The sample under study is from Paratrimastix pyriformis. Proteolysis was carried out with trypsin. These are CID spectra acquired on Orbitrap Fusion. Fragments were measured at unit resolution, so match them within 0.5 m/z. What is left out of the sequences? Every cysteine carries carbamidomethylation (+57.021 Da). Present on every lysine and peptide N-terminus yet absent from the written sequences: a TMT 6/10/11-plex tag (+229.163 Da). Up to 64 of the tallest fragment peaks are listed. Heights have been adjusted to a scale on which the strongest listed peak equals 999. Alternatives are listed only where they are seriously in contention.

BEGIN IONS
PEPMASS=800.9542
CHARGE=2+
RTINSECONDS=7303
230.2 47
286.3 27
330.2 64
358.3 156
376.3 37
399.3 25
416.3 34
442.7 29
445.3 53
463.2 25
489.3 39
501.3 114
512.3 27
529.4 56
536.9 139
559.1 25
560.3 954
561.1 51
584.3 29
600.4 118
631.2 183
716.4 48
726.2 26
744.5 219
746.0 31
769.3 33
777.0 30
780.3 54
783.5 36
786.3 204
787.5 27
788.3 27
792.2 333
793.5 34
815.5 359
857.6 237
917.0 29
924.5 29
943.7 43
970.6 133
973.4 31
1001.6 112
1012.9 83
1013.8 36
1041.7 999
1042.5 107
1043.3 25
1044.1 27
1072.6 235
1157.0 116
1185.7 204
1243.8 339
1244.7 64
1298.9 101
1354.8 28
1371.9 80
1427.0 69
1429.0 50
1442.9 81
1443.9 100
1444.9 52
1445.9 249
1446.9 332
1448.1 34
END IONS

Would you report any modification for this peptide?
Nope.

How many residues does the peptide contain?
The peptide is 12 residues long.

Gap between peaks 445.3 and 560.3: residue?
The step is 115.0; aspartate (D) has residue mass 115.0 and matches it.

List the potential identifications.
QSDALAWALIQR
Certainty: 0.99

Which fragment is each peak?
y2-NH3+ 286.3, a1+ 330.2, b1+ 358.3, y3-NH3+ 399.3, y3+ 416.3, b2+ 445.3, y4-NH3+ 512.3, y4+ 529.4, b3+ 560.3, b3+ 13C 561.1, y5+ 600.4, b4+ 631.2, a5+ 716.4, b5+ 744.5, y6+ 786.3, precursor-H2O++ 792.2, b6+ 815.5, y7+ 857.6, y8+ 970.6, b7+ 1001.6, y9+ 1041.7, y9+ 13C 1042.5, b8+ 1072.6, y10+ 1157.0, b9+ 1185.7, y11+ 1243.8, y11+ 13C 1244.7, b10+ 1298.9, b11+ 1427.0